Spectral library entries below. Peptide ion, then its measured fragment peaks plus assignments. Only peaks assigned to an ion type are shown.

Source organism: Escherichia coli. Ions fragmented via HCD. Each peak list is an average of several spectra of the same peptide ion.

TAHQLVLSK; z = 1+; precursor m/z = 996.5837
(978.573,0.07) prec-H2O,(850.475,0.08) b8,(832.470,0.05) b8-H2O,(824.490,0.15) y7,(763.444,0.41) b7,(687.435,0.07) y6
(670.412,0.05) y6-NH3,(650.361,0.98) b6,(633.335,0.07) b6-NH3,(632.350,0.05) b6-H2O,(622.369,0.06) a6,(559.379,0.08) y5
(551.294,1.00) b5,(523.295,0.14) a5,(478.277,0.17) internal HQLV,(438.209,0.59) b4,(420.197,0.04) b4-H2O,(379.209,0.06) internal HQL
(310.150,0.40) b3,(266.125,0.31) internal HQ,(242.148,0.04) internal QL,(234.145,0.06) y2,(110.071,0.37) imm. H
Chance of being right: 0.99